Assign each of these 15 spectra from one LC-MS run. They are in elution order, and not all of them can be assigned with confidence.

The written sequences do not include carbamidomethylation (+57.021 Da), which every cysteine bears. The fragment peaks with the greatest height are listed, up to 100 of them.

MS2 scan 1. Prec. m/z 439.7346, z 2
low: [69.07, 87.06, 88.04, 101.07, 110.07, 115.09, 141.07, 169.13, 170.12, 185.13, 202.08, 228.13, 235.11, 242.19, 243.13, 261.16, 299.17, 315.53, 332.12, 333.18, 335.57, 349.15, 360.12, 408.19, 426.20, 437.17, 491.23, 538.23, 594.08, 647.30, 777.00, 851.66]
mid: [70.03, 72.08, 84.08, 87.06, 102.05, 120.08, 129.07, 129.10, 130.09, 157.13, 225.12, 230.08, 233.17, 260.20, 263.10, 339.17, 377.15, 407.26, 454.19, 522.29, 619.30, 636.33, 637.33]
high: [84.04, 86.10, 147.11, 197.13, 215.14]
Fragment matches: 147.11 y1; 260.20 y2; 407.26 y3; 522.29 y4; 636.33 y5; 243.13 b2; 129.10 y1-H2O; 130.09 y1-NH3; 242.19 y2-H2O; 619.30 y5-NH3; 225.12 b2-H2O; 339.17 b3-H2O; 454.19 b4-H2O; 102.05 a1; 215.14 a2; 202.08 int. ND-CO; 228.13 int. IN; 230.08 int. ND; 233.17 int. FI-CO; 235.11 int. DF-CO; 261.16 int. FI; 263.10 int. DF; 377.15 int. NDF; 84.04 imm E-H2O; 84.08 imm K-NH3; 86.10 imm L/I; 87.06 imm N; 88.04 imm D; 120.08 imm F
Candidate: EINDFIK - 90%

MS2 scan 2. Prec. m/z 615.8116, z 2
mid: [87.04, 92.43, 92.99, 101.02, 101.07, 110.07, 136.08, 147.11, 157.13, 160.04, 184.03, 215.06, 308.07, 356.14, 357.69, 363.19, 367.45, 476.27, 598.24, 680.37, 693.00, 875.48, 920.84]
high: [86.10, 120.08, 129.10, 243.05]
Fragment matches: no ion series assigned
Candidate: unidentified

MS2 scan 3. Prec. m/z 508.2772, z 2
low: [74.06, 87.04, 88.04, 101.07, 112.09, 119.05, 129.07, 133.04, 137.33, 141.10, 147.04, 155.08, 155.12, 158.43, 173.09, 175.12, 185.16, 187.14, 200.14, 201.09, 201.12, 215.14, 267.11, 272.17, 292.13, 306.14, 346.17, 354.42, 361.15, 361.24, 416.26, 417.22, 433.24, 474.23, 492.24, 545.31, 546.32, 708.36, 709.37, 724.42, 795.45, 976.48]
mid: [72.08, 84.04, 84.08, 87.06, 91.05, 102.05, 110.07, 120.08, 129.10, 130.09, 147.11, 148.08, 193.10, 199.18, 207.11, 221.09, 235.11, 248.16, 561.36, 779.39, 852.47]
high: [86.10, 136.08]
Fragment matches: 147.11 y1; 248.16 y2; 361.24 y3; 561.36 y5; 724.42 y6; 795.45 y7; 852.47 y8; 221.09 b2; 292.13 b3; 129.10 y1-H2O; 130.09 y1-NH3; 193.10 a2; 101.07 int. GA-CO; 129.07 int. GA; 187.14 int. IT-CO; 201.12 int. SL; 207.11 int. AY-CO; 215.14 int. IT; 235.11 int. AY; 74.06 imm T; 84.08 imm K-NH3; 86.10 imm L/I; 136.08 imm Y
Candidate: YGAYSLITK - 90%

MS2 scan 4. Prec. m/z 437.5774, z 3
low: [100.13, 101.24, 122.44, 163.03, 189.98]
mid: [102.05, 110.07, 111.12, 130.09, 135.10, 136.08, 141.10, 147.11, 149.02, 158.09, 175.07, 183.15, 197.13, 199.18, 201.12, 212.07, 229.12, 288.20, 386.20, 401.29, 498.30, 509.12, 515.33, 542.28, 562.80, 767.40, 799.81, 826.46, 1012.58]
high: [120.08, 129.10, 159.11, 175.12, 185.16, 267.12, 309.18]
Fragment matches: no ion series assigned
Candidate: not identified

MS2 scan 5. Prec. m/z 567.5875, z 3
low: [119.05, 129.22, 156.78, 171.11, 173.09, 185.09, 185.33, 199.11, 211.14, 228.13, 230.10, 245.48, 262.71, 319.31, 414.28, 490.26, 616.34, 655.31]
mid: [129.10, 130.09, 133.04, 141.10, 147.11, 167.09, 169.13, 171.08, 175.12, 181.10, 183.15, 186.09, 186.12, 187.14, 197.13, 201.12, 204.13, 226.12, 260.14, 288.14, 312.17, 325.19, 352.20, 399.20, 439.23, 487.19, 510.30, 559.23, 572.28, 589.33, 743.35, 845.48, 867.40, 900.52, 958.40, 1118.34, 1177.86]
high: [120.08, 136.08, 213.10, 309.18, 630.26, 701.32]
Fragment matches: no ion series assigned
Candidate: no reliable match

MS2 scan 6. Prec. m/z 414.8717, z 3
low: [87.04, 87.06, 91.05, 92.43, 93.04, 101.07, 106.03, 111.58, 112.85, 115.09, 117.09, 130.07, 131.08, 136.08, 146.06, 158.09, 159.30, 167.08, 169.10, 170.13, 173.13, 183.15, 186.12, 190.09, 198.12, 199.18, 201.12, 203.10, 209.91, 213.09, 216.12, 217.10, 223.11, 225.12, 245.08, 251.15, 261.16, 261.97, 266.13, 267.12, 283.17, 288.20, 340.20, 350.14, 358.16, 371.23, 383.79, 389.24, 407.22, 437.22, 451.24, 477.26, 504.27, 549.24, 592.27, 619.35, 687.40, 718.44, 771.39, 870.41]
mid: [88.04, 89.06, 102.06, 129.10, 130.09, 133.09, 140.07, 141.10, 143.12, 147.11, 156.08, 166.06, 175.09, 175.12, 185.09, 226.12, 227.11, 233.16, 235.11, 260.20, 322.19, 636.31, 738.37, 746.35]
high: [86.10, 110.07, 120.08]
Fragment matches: 147.11 y1; 260.20 y2; 389.24 y3; 504.27 y4; 738.37 y6; 592.27 b5; 129.10 y1-H2O; 130.09 y1-NH3; 371.23 y3-H2O; 88.04 a1; 235.11 a2; 245.08 int. DE; 86.10 imm L/I; 87.06 imm N; 102.06 imm E; 120.08 imm F
Candidate: DFNKSFDELK - 85%

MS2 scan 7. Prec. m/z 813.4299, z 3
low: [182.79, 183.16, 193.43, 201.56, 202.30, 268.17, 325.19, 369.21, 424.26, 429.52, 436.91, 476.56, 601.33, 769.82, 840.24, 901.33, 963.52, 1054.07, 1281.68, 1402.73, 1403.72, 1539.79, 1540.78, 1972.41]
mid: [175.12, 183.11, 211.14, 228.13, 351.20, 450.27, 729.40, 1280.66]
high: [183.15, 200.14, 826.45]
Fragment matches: no ion series assigned
Candidate: not identified

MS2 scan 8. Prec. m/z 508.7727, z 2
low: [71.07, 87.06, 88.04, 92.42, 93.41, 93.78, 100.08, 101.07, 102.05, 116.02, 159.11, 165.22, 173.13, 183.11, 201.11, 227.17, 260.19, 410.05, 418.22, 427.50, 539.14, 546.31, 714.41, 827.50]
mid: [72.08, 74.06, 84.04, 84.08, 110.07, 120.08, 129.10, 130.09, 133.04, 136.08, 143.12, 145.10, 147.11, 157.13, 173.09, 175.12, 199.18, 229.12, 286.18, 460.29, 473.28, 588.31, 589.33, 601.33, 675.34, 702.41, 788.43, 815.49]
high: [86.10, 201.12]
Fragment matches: 473.28 y4; 588.31 y5; 675.34 y6; 788.43 y7; 229.12 b2; 88.04 a1; 201.12 a2; 199.18 int. LL-CO; 227.17 int. LL; 86.10 imm L/I; 87.06 imm N
Candidate: DLLSDNLRA - 75%

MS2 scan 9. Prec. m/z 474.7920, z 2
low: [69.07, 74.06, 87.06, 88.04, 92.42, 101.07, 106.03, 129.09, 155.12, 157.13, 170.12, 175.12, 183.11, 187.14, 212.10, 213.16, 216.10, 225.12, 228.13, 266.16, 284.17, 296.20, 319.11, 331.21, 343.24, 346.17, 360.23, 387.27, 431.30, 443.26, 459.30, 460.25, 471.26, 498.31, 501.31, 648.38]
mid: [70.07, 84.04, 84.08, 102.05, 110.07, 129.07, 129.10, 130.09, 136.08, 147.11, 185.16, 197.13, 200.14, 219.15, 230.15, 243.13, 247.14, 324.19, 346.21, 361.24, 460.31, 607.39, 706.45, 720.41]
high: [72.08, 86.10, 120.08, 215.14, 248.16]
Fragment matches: 147.11 y1; 248.16 y2; 361.24 y3; 460.31 y4; 607.39 y5; 706.45 y6; 243.13 b2; 129.10 y1-H2O; 130.09 y1-NH3; 230.15 y2-H2O; 343.24 y3-H2O; 225.12 b2-H2O; 324.19 b3-H2O; 471.26 b4-H2O; 102.05 a1; 215.14 a2; 185.16 int. IV-CO; 213.16 int. IV; 219.15 int. VF-CO; 247.14 int. VF; 346.21 int. VFV; 360.23 int. IVF; 72.08 imm V; 74.06 imm T; 84.04 imm E-H2O; 84.08 imm K-NH3; 86.10 imm L/I; 120.08 imm F
Candidate: EIVFVITK - 98%

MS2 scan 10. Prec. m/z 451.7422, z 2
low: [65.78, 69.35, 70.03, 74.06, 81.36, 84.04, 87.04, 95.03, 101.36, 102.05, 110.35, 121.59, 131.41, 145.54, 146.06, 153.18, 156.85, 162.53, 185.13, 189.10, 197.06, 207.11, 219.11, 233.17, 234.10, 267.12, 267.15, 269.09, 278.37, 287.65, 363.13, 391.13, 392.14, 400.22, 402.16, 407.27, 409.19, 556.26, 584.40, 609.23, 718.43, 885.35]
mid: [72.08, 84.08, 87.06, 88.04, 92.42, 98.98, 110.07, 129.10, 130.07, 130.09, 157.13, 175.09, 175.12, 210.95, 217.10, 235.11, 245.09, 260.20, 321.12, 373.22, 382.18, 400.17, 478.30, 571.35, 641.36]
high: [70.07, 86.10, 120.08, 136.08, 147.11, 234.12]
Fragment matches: 147.11 y1; 260.20 y2; 407.27 y3; 478.30 y4; 641.36 y5; 129.10 y1-H2O; 130.09 y1-NH3; 245.09 b2-NH3; 87.06 a1; 234.12 a2; 207.11 int. YA-CO; 219.11 int. AF; 235.11 int. YA; 382.18 int. FYA; 84.08 imm K-NH3; 86.10 imm L/I; 120.08 imm F; 136.08 imm Y
Candidate: NFYAFIK - 85%

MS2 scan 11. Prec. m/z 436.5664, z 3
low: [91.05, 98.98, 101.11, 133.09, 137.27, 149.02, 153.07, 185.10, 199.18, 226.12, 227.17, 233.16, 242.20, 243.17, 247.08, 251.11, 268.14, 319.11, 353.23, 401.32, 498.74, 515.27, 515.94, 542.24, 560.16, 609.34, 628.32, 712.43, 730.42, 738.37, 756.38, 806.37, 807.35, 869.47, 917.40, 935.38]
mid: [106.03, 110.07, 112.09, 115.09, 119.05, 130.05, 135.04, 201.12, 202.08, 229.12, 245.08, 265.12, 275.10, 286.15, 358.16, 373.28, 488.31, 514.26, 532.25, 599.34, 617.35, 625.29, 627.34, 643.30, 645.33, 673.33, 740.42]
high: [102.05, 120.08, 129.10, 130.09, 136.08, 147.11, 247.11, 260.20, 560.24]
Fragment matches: 147.11 y1; 260.20 y2; 373.28 y3; 488.31 y4; 617.35 y5; 129.10 y1-H2O; 130.09 y1-NH3; 243.17 y2-NH3; 599.34 y5-H2O; 275.10 b2-H2O; 560.24 b4-H2O; 673.33 b5-H2O; 917.40 b7-H2O; 102.05 a1; 265.12 a2; 199.18 int. LL-CO; 201.12 int. DL-CO; 227.17 int. LL; 229.12 int. DL; 245.08 int. ED; 268.14 int. ER-H2O; 286.15 int. ER; 358.16 int. IED; 514.26 int. RIED; 101.11 imm K; 112.09 imm R-NH3; 136.08 imm Y
Candidate: EYERIEDLLK - 99%

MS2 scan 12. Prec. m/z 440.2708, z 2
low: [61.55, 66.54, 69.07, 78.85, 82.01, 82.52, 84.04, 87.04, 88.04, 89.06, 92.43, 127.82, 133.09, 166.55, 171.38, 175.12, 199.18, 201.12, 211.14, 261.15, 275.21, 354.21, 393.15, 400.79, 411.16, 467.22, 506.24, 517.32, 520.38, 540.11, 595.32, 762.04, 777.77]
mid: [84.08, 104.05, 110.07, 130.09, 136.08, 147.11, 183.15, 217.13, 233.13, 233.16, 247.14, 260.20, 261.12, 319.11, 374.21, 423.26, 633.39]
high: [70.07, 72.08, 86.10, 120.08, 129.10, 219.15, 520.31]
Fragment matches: 147.11 y1; 260.20 y2; 423.26 y3; 520.31 y4; 633.39 y5; 247.14 b2; 129.10 y1-H2O; 130.09 y1-NH3; 219.15 a2; 183.15 int. IP-CO; 211.14 int. IP; 233.13 int. PY-CO; 261.12 int. PY; 374.21 int. IPY; 70.07 imm P; 72.08 imm V; 84.08 imm K-NH3; 86.10 imm L/I; 120.08 imm F; 136.08 imm Y
Candidate: VFIPYLK - 85%

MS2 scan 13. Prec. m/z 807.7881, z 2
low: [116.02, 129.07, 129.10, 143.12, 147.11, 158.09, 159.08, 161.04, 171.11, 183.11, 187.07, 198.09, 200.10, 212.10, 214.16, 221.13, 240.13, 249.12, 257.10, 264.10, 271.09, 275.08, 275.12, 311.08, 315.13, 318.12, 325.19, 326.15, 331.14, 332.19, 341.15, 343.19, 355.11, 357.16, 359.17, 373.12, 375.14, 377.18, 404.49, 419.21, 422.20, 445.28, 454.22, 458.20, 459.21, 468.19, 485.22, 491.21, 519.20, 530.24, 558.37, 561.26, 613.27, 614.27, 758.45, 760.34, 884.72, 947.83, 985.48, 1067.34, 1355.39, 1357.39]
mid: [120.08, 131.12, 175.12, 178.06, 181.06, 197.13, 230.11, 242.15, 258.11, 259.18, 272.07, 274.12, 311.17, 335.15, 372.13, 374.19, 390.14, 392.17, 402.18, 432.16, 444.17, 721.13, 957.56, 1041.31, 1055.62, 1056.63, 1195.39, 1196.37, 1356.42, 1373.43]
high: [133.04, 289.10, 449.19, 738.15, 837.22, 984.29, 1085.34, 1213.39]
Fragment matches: no ion series assigned
Candidate: unidentified

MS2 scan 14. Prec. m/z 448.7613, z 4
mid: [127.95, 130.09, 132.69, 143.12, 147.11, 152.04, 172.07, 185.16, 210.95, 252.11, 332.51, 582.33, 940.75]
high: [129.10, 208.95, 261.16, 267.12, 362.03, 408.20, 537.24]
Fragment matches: 147.11 y1; 261.16 y2; 252.11 b2; 408.20 b4; 537.24 b5; 129.10 y1-H2O; 130.09 y1-NH3
Candidate: HNGVEFGVRVPLLINK - 90%

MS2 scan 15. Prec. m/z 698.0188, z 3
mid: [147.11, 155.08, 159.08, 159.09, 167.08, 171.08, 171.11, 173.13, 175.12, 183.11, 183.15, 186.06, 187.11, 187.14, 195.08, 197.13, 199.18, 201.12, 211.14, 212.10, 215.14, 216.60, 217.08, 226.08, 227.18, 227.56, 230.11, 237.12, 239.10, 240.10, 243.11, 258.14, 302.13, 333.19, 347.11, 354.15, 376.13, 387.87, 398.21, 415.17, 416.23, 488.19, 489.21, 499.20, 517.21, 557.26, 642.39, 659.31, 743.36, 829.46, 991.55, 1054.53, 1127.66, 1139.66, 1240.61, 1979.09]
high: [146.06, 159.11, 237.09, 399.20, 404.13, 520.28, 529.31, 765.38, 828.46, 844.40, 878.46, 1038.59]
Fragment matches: no ion series assigned
Candidate: unassigned

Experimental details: Proteins were cut into peptides with trypsin.